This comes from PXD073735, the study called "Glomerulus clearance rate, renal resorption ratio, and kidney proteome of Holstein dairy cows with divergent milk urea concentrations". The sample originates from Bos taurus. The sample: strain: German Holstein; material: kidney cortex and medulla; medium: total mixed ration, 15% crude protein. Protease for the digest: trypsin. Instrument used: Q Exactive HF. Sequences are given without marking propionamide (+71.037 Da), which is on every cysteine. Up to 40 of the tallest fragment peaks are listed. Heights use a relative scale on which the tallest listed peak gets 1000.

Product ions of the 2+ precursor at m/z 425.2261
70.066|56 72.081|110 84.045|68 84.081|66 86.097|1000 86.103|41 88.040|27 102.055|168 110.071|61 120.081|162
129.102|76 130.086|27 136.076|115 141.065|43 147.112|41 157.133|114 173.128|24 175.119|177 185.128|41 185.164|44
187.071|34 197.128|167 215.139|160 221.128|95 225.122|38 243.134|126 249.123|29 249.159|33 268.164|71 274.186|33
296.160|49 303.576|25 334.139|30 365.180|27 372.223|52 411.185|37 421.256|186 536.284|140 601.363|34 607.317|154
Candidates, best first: {"ELADFVR": "99%"}
Molecular formula: C38H60N10O12
Calculated mass: 848.4392 Da
Precursor mass error: -1.8 ppm
Intensity explained: 72%
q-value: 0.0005
Precursor neutral mass: 848.438 Da
Peak labels: 175.119 = y1+, 274.186 = y2+, 421.256 = y3+, 536.284 = y4+, 607.317 = y5+, 243.134 = b2+, 225.122 = b2-H2O+, 296.160 = b3-H2O+, 411.185 = b4-H2O+, 102.055 = a1+, 215.139 = a2+, 157.133 = int(LA-CO), 185.128 = int(LA), 187.071 = int(AD), 334.139 = int(ADF), 72.081 = immonium V, 84.045 = immonium E-H2O, 86.097 = immonium L/I, 88.040 = immonium D, 120.081 = immonium F